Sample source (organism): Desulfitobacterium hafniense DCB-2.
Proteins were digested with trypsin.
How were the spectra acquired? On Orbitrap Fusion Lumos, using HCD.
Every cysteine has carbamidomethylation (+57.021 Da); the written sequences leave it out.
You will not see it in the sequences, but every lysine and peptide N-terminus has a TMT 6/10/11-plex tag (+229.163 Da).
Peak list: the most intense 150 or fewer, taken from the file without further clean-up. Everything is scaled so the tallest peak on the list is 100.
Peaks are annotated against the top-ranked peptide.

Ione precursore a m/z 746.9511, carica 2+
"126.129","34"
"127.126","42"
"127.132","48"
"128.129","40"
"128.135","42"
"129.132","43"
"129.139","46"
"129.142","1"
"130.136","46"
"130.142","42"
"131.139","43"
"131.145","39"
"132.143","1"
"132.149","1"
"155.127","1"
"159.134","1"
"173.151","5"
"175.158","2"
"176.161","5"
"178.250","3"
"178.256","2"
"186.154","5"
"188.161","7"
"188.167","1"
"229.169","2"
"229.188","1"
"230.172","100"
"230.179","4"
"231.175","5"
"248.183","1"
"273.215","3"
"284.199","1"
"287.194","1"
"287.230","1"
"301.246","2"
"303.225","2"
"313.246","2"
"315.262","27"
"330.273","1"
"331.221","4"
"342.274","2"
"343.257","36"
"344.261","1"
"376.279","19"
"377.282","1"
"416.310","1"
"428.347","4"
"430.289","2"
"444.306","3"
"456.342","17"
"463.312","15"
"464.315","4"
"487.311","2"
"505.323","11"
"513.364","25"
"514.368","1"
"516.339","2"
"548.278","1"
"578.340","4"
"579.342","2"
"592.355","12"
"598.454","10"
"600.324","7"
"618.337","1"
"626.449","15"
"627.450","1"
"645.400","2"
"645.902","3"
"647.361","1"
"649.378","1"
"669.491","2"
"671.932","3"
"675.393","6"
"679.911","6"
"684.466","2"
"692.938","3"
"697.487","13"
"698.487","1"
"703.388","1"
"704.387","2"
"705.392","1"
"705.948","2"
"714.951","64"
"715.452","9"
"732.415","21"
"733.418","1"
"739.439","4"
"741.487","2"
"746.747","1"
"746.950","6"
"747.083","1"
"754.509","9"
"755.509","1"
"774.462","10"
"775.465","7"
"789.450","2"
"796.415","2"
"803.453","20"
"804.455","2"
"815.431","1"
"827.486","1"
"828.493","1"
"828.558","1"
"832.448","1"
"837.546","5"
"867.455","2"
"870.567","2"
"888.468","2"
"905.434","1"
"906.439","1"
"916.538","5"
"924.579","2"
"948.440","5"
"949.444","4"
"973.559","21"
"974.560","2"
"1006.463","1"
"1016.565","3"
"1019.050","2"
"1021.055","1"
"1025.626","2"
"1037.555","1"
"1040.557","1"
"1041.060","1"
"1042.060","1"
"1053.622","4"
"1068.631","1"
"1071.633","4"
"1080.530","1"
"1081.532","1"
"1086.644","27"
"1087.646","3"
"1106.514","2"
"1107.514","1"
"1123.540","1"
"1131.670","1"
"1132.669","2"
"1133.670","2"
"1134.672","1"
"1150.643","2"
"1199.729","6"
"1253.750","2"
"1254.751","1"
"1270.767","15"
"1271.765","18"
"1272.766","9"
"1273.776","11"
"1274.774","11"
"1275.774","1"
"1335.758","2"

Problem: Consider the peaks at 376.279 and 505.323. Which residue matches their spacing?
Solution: The spacing of 129.044 matches glutamate (E), whose residue mass is 129.043.

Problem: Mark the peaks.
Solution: [(230.17, "whole tag"), (714.95, "precursor-CH4SO++"), (127.13, "reporter"), (130.14, "reporter"), (129.14, "reporter"), (129.13, "reporter"), (131.14, "reporter"), (128.14, "reporter"), (130.14, "reporter"), (127.13, "reporter"), (128.13, "reporter"), (131.15, "reporter"), (343.26, "b1"), (126.13, "reporter"), (1086.64, "y9-CH4SO"), (315.26, "a1"), (513.36, "b3"), (732.42, "y5-CH4SO"), (973.56, "y8-CH4SO"), (803.45, "y6-CH4SO"), (376.28, "y1"), (456.34, "b2"), (626.45, "b4"), (697.49, "b5"), (592.36, "y3"), (505.32, "y2"), (598.45, "a4"), (715.45, "precursor-CH4SO++ M+1"), (754.51, "b6"), (746.95, "precursor++"), (675.39, "y4-CH4SO"), (916.54, "y7-CH4SO"), (231.18, "whole tag M+1"), (837.55, "b7-CH4SO"), (428.35, "a2"), (1053.62, "b9-CH4SO"), (1087.65, "y9-CH4SO M+1"), (924.58, "b8-CH4SO"), (804.46, "y6-CH4SO M+1"), (867.46, "y6"), (1150.64, "y9"), (669.49, "a5"), (974.56, "y8-CH4SO M+1"), (796.42, "y5"), (487.31, "y2-H2O"), (132.14, "reporter M+1"), (698.49, "b5 M+1"), (627.45, "b4 M+1"), (514.37, "b3 M+1"), (1037.56, "y8"), (755.51, "b6 M+1"), (344.26, "b1 M+1"), (284.20, "LGL internal"), (377.28, "y1 M+1"), (733.42, "y5-CH4SO M+1"), (129.14, "reporter"), (132.15, "reporter M+1")]

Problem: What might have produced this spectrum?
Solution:
1. ILGLAGM(ox)SEK (confident, 99%)

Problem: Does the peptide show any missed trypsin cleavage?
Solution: No site was missed.